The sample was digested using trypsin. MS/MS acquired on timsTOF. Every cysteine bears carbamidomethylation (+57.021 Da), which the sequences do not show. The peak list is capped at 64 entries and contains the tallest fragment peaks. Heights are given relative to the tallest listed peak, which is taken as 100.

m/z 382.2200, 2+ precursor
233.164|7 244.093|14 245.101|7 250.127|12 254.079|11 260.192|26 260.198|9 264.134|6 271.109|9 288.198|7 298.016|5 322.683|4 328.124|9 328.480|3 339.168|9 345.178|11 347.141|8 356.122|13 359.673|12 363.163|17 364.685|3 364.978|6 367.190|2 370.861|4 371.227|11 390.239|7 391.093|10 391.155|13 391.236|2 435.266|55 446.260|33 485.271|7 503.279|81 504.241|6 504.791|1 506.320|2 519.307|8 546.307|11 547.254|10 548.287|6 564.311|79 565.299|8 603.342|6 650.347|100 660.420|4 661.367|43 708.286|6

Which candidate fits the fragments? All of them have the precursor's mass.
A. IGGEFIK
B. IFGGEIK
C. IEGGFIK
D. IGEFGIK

B, that is, IFGGEIK. Count the b and y ions that match: 3 for A, 5 for B, 3 for C and 3 for D.

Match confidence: 0.95
Ions assigned: 650.347: y6+, 503.279: y5+, 446.260: y4+, 244.093: internal GGE, 371.227: y3-H2O+, 260.198: y2+, 485.271: y5-H2O+, 233.164: a2+, 504.241: b5+